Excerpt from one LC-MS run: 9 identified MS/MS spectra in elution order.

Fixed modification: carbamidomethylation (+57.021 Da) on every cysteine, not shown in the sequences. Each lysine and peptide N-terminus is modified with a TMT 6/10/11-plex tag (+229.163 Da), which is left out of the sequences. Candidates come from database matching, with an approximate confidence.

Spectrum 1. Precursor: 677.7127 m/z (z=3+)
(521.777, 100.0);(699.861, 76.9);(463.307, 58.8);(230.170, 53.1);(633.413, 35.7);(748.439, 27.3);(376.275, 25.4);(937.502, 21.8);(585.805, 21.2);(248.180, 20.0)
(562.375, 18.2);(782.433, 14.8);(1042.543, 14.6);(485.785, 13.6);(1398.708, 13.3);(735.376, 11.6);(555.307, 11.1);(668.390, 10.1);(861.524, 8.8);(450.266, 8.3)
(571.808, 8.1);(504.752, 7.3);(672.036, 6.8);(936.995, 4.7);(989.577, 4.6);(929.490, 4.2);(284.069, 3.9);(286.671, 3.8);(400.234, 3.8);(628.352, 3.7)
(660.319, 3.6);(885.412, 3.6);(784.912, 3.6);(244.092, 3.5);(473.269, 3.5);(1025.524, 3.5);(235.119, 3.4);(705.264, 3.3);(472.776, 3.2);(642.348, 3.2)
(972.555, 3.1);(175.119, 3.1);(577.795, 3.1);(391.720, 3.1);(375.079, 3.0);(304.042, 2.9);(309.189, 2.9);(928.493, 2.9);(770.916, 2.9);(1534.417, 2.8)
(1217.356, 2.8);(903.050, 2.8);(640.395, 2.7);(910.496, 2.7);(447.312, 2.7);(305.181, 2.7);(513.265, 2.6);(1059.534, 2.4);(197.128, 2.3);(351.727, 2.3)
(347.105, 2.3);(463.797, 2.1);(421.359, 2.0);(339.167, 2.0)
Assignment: GERLNQDQLDAVSK [very strong, 99%]
Theoretical neutral mass: 2030.1162 Da | Explained intensity: 76% | Backbone bonds with an ion: 9 of 13
Peak labels: tag ion (230.170), int(QD) (244.092), b3^2 (286.671), y1 (376.275), b5-17^2 (391.720), b5^2 (400.234), y2 (463.307), b7-17^2 (513.265), b7^2 (521.777), b3-17 (555.307), y3 (562.375), b8^2 (585.805), y4 (633.413), b9^2 (642.348), b4-17 (668.390), parent-17^3 (672.036), b10^2 (699.861), b11^2 (735.376), y5 (748.439), b5-17 (782.433), b12^2 (784.912), y6 (861.524), b6-17 (910.496), y7-17 (972.555), y7 (989.577), b7-17 (1025.524), b7 (1042.543), b10 (1398.708)

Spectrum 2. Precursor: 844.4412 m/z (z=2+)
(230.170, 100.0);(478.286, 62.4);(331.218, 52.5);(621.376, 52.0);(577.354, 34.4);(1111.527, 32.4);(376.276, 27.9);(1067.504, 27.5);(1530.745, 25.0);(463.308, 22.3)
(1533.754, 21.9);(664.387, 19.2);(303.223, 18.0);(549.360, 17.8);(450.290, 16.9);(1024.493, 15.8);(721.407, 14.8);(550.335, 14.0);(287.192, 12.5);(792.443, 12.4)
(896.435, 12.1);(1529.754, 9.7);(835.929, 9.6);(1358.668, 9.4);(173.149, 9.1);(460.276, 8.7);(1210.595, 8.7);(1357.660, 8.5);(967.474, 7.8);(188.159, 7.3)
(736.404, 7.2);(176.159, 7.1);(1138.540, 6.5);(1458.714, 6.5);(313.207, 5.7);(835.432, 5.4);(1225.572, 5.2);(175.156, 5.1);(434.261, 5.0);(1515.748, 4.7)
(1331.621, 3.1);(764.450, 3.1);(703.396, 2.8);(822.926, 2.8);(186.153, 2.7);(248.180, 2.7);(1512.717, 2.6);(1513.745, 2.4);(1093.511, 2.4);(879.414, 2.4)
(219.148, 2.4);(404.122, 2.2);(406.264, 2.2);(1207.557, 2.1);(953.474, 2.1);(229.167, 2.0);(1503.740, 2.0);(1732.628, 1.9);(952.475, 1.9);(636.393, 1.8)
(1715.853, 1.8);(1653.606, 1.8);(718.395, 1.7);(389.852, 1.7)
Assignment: TFVSGACDASSK [very strong, 99%]
Theoretical neutral mass: 1686.8653 Da | Explained intensity: 81% | Backbone bonds with an ion: 11 of 11
Peak labels: tag ion (230.170), a1 (303.223), b1 (331.218), y1 (376.276), int(GACD) (404.122), a2 (450.290), b2-18 (460.276), y2 (463.308), b2 (478.286), a3 (549.360), y3 (550.335), b3 (577.354), y4 (621.376), a4 (636.393), b4 (664.387), b5-18 (703.396), y5-18 (718.395), b5 (721.407), y5 (736.404), a6 (764.450), b6 (792.443), parent-18^2 (835.432), parent-17^2 (835.929), y6-17 (879.414), y6 (896.435), b7 (952.475), b7 M+1 (953.474), y7 (967.474), y8 (1024.493), b8 (1067.504), y9-18 (1093.511), y9 (1111.527), b9 (1138.540), b10-18 (1207.557), y10 (1210.595), b10 (1225.572), y11 (1357.660), y11 M+1 (1358.668)

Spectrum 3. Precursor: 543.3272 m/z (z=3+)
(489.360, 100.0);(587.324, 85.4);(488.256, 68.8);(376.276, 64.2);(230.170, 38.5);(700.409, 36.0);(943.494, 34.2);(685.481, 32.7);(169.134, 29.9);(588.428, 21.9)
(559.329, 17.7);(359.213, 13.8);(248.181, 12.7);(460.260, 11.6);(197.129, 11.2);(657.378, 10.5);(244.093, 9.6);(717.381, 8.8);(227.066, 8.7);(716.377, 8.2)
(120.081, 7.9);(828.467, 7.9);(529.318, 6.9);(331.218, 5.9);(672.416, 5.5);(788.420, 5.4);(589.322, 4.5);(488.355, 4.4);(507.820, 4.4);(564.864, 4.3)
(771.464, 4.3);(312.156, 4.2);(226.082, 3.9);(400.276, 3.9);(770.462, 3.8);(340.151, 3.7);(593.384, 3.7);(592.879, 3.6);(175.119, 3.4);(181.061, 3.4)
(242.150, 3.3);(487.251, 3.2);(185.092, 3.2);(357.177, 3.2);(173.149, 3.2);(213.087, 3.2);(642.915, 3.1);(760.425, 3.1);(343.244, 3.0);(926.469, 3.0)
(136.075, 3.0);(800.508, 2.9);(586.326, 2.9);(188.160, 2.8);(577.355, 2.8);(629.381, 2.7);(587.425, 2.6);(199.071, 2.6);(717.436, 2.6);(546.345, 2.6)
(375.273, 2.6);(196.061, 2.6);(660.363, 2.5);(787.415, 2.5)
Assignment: EEVLQDPVLK [very strong, 99%]
Theoretical neutral mass: 1626.9598 Da | Explained intensity: 79% | Backbone bonds with an ion: 9 of 9
Peak labels: int(PV-28) (169.134), int(DP-28) (185.092), int(PV) (197.129), int(DP) (213.087), tag ion (230.170), int(LQ) (242.150), int(QD) (244.093), int(DPV) (312.156), a1 (331.218), y4^2 (343.244), int(LQD) (357.177), b1 (359.213), y1 (376.276), a2 (460.260), b2 (488.256), y2 (489.360), a3 (559.329), b3 (587.324), y3 (588.428), a4 (672.416), y4 (685.481), b4 (700.409), y5 (800.508), b5 (828.467), b6-17 (926.469), b6 (943.494)

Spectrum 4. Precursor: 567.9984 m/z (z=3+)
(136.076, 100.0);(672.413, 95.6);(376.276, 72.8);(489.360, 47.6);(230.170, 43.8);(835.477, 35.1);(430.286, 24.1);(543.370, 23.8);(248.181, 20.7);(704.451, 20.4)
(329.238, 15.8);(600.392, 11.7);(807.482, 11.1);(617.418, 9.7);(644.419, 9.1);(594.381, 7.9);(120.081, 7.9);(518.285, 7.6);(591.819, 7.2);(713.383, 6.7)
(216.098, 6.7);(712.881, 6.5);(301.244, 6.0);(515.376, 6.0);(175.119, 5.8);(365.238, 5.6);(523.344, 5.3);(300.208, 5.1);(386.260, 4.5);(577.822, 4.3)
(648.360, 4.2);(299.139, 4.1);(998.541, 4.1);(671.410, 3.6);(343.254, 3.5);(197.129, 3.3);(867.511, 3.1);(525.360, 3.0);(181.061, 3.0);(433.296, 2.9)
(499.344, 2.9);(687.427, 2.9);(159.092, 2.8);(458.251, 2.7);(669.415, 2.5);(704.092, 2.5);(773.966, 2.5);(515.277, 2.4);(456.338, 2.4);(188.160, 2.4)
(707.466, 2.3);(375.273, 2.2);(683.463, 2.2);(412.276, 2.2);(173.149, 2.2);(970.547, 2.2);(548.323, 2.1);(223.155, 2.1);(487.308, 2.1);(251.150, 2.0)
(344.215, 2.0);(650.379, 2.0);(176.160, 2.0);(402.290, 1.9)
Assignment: VTIEYYSQLK [very strong, 99%]
Theoretical neutral mass: 1700.9755 Da | Explained intensity: 77% | Backbone bonds with an ion: 9 of 9
Peak labels: imm Y (136.076), int(SQ) (216.098), tag ion (230.170), a1 (301.244), b1 (329.238), y4-17^2 (344.215), y1 (376.276), a2 (402.290), b2-18 (412.276), b2 (430.286), y2 (489.360), a3 (515.376), b3-18 (525.360), b3 (543.370), y3-17 (600.392), y3 (617.418), a4 (644.419), b4 (672.413), y4-17 (687.427), y4 (704.451), a5 (807.482), b5 (835.477), y5 (867.511), a6 (970.547), b6 (998.541)

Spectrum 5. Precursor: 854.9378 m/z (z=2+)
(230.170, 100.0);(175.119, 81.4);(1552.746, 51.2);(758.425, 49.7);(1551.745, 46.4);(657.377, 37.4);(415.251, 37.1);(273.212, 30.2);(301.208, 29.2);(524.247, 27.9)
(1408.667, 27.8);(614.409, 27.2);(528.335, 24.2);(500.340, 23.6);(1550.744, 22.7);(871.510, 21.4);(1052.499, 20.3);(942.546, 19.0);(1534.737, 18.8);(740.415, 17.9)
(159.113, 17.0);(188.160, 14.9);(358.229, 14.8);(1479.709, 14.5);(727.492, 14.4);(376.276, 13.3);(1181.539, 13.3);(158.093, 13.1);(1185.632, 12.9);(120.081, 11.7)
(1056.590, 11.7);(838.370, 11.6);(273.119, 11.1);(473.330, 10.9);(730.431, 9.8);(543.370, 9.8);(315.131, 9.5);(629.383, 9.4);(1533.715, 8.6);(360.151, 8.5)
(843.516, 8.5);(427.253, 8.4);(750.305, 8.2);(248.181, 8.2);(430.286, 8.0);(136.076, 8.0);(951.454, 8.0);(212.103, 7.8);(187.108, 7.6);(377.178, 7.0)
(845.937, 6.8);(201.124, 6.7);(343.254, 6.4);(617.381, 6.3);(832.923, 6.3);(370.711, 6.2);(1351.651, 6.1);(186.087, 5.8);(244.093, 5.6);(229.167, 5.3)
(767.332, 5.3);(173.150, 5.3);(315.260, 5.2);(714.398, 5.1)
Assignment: AGGIETIANEFSDR [very strong, 99%]
Theoretical neutral mass: 1707.8631 Da | Explained intensity: 67% | Backbone bonds with an ion: 12 of 13
Peak labels: imm F (120.081), y1-17 (158.093), y1 (175.119), int(AN) (186.087), tag ion (230.170), int(NE) (244.093), y2-17 (273.119), a1 (273.212), b1 (301.208), int(ANE) (315.131), b2 (358.229), y3-17 (360.151), y3 (377.178), b3 (415.251), a4 (500.340), y4 (524.247), b4 (528.335), a5 (629.383), b5 (657.377), a6 (730.431), b6-18 (740.415), y6-17 (750.305), b6 (758.425), y6 (767.332), y7 (838.370), a7 (843.516), parent-18^2 (845.937), b7 (871.510), b8 (942.546), y8 (951.454), y9 (1052.499), b9 (1056.590), y10 (1181.539), b10 (1185.632), y12 (1351.651), y13 (1408.667)

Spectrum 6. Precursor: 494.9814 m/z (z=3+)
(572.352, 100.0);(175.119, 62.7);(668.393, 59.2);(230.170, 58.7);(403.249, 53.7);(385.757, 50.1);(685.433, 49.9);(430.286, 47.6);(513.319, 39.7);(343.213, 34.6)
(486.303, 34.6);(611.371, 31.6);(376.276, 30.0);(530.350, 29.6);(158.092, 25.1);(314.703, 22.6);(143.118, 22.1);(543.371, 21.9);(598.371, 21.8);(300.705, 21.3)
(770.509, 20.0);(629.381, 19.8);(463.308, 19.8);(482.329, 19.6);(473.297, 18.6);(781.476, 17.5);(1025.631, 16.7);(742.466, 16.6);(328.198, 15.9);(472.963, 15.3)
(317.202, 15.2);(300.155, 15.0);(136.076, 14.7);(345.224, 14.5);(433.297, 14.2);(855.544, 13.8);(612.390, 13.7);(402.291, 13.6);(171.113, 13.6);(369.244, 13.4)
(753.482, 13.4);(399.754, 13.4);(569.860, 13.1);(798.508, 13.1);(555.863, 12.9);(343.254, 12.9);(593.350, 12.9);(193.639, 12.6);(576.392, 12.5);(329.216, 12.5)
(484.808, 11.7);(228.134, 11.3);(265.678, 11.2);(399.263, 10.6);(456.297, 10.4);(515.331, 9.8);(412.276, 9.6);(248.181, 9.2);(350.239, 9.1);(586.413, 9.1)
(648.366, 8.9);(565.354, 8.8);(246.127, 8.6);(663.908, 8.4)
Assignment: RLEGILGGLGLR [very strong, 99%]
Theoretical neutral mass: 1481.9245 Da | Explained intensity: 55% | Backbone bonds with an ion: 10 of 11
Peak labels: int(GI-28) (143.118), y1-17 (158.092), int(GI) (171.113), y1 (175.119), b1^2 (193.639), int(LGG) (228.134), tag ion (230.170), int(LEG) (300.155), b3^2 (314.703), y3-17 (328.198), b4^2 (343.213), y3 (345.224), b5^2 (399.754), b6^2 (456.297), b2-17 (482.329), b7^2 (484.808), b8^2 (513.319), y5 (515.331), b9^2 (569.860), y6 (572.352), b10^2 (598.371), b3-17 (611.371), b4-17 (668.393), y7 (685.433), a5 (770.509), b5-17 (781.476), b5 (798.508), y9 (855.544), b8 (1025.631)

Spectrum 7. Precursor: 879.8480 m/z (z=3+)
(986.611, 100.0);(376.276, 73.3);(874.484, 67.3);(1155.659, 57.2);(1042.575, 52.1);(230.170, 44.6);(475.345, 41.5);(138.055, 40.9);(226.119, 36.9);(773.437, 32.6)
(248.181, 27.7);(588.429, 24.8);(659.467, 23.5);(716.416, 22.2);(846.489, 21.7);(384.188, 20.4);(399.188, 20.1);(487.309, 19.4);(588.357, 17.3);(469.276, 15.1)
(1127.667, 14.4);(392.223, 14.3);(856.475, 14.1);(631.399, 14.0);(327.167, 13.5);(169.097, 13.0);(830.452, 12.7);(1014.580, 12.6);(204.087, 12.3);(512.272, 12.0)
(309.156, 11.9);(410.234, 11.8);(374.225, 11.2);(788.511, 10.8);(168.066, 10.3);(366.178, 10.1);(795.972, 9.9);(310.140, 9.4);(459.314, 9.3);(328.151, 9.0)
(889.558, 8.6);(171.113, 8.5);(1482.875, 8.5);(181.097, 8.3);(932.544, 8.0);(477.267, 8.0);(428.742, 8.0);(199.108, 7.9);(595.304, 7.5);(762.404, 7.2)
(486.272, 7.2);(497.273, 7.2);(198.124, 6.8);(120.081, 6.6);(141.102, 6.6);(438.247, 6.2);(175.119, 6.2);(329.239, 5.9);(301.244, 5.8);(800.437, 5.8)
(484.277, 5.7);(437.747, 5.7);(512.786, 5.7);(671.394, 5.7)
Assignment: GSITQGTPALPQTGIPTEALVK [very strong, 99%]
Theoretical neutral mass: 2636.5155 Da | Explained intensity: 76% | Backbone bonds with an ion: 15 of 21
Peak labels: int(PA-28) (141.102), int(PA) (169.097), int(GI) (171.113), int(TP-18) (181.097), int(PQ-28) (198.124), int(TP) (199.108), int(PQ) (226.119), tag ion (230.170), int(PQT-18) (309.156), int(PTE-18) (310.140), int(PQT) (327.167), int(PTE) (328.151), b2 (374.225), y1 (376.276), int(QGTP) (384.188), int(PTEA) (399.188), a3 (459.314), y2 (475.345), b3 (487.309), int(PQTGI) (497.273), int(PTEAL) (512.272), b4 (588.357), y3 (588.429), y4 (659.467), b5 (716.416), b6 (773.437), y5 (788.511), a7 (846.489), b7-18 (856.475), b7 (874.484), y6 (889.558), y7 (986.611), a9 (1014.580), b9 (1042.575), a10 (1127.667), b10 (1155.659), y12 (1482.875)

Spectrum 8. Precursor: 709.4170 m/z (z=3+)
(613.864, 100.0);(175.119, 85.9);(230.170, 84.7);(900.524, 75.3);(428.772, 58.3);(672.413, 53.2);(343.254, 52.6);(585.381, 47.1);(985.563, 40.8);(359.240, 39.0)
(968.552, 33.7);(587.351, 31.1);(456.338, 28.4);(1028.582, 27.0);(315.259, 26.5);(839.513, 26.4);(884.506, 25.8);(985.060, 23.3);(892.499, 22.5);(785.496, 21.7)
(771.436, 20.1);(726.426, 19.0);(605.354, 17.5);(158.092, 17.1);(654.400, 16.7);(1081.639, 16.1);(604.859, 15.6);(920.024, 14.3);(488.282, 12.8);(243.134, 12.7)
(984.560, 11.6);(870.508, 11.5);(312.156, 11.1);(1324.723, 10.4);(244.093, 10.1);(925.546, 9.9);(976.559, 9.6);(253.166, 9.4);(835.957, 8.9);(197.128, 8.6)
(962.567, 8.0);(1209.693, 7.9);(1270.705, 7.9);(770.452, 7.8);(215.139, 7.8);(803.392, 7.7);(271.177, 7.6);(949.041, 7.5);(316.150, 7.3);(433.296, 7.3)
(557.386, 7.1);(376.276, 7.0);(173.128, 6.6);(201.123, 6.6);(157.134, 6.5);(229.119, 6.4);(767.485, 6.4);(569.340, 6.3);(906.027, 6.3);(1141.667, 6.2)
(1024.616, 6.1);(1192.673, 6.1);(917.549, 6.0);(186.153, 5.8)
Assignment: LLESLDQLELRVEALR [very strong, 99%]
Theoretical neutral mass: 2125.2310 Da | Explained intensity: 85% | Backbone bonds with an ion: 14 of 15
Peak labels: y1-17 (158.092), int(SL-28) (173.128), y1 (175.119), int(SL) (201.123), int(LE-28) (215.139), int(LD) (229.119), tag ion (230.170), int(LE) (243.134), int(DQ) (244.093), y2-17 (271.177), a1 (315.259), int(SLD) (316.150), b1 (343.254), y3 (359.240), y7^2 (428.772), b2 (456.338), y4 (488.282), a3 (557.386), y5-18 (569.340), b3 (585.381), y5 (587.351), y10-18^2 (604.859), y10-17^2 (605.354), y10^2 (613.864), b4-18 (654.400), b4 (672.413), y6-17 (726.426), b5-18 (767.485), b11^2 (770.452), y13^2 (771.436), b5 (785.496), y14^2 (835.957), y7-17 (839.513), b13^2 (884.506), y15^2 (892.499), b6 (900.524), b14^2 (920.024), y8-17 (968.552), b15^2 (976.559), b7 (1028.582), y9-17 (1081.639), b8 (1141.667), y10-17 (1209.693), b9 (1270.705), y11-17 (1324.723)

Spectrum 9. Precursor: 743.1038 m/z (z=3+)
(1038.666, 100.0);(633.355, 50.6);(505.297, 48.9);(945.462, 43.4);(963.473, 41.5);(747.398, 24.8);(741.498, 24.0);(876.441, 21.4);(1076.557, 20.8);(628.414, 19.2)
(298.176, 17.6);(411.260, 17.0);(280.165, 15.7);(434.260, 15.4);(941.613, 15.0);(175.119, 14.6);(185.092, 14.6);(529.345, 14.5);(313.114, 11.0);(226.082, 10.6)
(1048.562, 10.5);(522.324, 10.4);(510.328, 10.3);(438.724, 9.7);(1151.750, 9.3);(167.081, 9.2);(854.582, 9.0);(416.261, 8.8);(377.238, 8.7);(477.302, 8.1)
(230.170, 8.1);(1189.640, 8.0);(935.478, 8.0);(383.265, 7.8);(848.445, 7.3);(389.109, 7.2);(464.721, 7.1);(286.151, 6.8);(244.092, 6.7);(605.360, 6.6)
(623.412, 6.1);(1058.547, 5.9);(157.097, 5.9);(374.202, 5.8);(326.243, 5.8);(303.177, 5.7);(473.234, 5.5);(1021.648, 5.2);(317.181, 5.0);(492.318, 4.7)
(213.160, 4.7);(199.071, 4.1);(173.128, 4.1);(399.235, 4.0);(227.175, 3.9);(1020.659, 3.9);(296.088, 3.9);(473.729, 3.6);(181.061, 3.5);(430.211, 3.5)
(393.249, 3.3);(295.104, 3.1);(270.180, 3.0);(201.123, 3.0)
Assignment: FGAQNESLLPSILVLLQR [very strong, 99%]
Theoretical neutral mass: 2226.2939 Da | Explained intensity: 87% | Backbone bonds with an ion: 17 of 17
Peak labels: int(PS-28) (157.097), int(PS-18) (167.081), int(SL-28) (173.128), y1 (175.119), int(PS) (185.092), int(SL) (201.123), int(LV) (213.160), int(NE-18) (226.082), int(LL) (227.175), tag ion (230.170), int(NE) (244.092), int(LPS-18) (280.165), y2-17 (286.151), int(LPS) (298.176), y2 (303.177), int(ILV) (326.243), b1 (377.238), y3-17 (399.235), int(SLLP) (411.260), y3 (416.261), b2 (434.260), a3 (477.302), b3 (505.297), int(PSILV) (510.328), y4 (529.345), a4 (605.360), int(PSILVL) (623.412), y5 (628.414), b4 (633.355), y6 (741.498), b5 (747.398), a6 (848.445), y7 (854.582), b6 (876.441), a7 (935.478), y8 (941.613), b7-18 (945.462), b7 (963.473), y9-18 (1020.659), y9-17 (1021.648), y9 (1038.666), a8 (1048.562), b8-18 (1058.547), b8 (1076.557), y10 (1151.750), b9 (1189.640)

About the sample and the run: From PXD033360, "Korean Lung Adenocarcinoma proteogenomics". The biological material was derived from Homo sapiens. Conditions of this sample: material: lung tissue; clinical group: never-smoker lung adenocarcinoma without EGFR or ALK alteration; extract: tryptic peptides, high-pH reversed-phase fraction, global proteome; fraction: 3. Proteolysis: trypsin. The instrument was Q Exactive, and the fragmentation method was HCD.